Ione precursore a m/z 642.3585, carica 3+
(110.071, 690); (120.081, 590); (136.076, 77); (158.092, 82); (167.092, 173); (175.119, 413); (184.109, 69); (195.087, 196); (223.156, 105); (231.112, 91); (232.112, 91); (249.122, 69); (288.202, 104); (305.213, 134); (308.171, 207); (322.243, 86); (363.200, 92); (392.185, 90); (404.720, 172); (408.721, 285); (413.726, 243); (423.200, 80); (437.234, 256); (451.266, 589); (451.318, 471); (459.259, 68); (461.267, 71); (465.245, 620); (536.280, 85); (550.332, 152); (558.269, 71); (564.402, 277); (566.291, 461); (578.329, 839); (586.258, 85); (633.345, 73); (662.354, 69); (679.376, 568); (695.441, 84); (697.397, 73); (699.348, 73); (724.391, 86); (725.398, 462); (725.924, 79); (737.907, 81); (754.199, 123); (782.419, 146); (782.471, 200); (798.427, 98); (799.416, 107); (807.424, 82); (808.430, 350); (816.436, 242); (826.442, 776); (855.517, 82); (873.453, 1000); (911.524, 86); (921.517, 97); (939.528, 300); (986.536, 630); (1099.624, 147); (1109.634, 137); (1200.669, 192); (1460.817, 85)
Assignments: immonium H = 110.071 | immonium F = 120.081 | immonium Y = 136.076 | y1-NH3 = 158.092 | int(GH-CO) = 167.092 | y1 = 175.119 | int(GH) = 195.087 | int(FT-H2O) = 231.112 | int(FT) = 249.122 | y2 = 288.202 | intact tag = 305.213 | int(LGH) = 308.171 | y6 2+ = 408.721 | int(GHLD) = 423.200 | y7 2+ = 437.234 | y3 = 451.266 | b1 = 465.245 | a2 = 550.332 | y4 = 566.291 | b2 = 578.329 | y5-NH3 = 662.354 | y5 = 679.376 | a3 = 697.397 | b3 = 725.398 | b10 2+ = 737.907 | y6-H2O = 798.427 | y6-NH3 = 799.416 | b4-H2O = 808.430 | y6 = 816.436 | b4 = 826.442 | y7 = 873.453 | b5-H2O = 921.517 | b5 = 939.528 | y8 = 986.536 | y9 = 1099.624 | b7 = 1109.634 | y10 = 1200.669 | y12 = 1460.817
Possible identities: {"[TMTpro]-C[Carbamidomethyl]LFTLLGHLDYIR": "very strong, 99%"}
PTMs: a TMTpro tag on the N-terminus and carbamidomethylation on C1
Protein match: Coatomer subunit alpha (COPA, P53621)
Residues: 85-97
Organism: Homo sapiens
Residues the ladder does not order: none

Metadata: The sample analysed here came from Homo sapiens. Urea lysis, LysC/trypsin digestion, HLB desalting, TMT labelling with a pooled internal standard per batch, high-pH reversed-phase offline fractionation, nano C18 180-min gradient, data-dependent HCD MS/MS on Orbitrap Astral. Experimental condition: run type: fraction series; material: spinal cord tissue; extract: high-pH reversed-phase peptide fraction; fraction: 43. The digest was prepared with trypsin. These are HCD spectra acquired on Orbitrap Astral.